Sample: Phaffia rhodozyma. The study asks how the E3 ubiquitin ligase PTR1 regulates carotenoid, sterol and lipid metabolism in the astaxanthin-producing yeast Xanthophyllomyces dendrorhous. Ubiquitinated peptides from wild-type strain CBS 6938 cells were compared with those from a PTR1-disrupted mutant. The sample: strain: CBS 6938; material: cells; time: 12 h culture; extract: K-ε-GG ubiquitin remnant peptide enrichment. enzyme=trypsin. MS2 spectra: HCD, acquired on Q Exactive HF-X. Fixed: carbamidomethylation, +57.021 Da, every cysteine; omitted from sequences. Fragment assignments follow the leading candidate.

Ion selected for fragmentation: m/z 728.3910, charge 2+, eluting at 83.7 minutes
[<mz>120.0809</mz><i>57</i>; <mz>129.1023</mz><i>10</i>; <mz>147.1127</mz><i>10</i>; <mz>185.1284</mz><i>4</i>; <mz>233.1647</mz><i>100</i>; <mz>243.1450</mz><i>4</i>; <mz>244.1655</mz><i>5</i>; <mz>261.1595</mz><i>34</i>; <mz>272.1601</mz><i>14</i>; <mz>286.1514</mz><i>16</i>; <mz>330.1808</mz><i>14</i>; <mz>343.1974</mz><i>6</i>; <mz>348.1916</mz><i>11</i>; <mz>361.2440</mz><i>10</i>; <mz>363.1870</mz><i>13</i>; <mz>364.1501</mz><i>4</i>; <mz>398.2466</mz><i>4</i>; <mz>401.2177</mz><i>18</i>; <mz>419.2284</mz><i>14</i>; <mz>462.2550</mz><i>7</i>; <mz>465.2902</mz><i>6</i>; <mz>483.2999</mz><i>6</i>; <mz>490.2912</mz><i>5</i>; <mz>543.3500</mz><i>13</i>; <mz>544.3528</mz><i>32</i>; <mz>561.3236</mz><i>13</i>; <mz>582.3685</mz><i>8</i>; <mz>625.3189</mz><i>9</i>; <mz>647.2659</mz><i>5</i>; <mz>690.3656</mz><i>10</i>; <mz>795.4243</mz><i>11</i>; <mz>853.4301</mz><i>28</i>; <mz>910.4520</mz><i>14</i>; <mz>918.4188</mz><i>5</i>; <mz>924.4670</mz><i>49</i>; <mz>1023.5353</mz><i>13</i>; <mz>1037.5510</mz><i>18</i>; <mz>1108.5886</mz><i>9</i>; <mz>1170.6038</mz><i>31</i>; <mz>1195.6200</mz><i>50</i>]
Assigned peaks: 120.0809 [immonium F] | 129.1023 [y1-H2O] | 147.1127 [y1] | 185.1284 [internal AI] | 233.1647 [a2] | 261.1595 [b2] | 272.1601 [internal ISA] | 330.1808 [b3-H2O] | 343.1974 [internal SAIA] | 348.1916 [b3] | 361.2440 [y3] | 364.1501 [internal AYE] | 401.2177 [b4-H2O] | 419.2284 [b4] | 490.2912 [y4] | 561.3236 [y5] | 690.3656 [y6] | 853.4301 [y7] | 924.4670 [y8] | 1037.5510 [y9] | 1108.5886 [y10] | 1195.6200 [y11]
Peptide call: FISAIAYEAETIK (prob. 99%)
Modifications: none; Calculated mass: 1454.7657 Da; Error: +1.2 ppm; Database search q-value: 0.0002; Protein: ATP synthase subunit gamma (A0A0F7SJ90); Location: 187-199; Species: Phaffia rhodozyma; Order taken from the database: F1-I2, T11-I12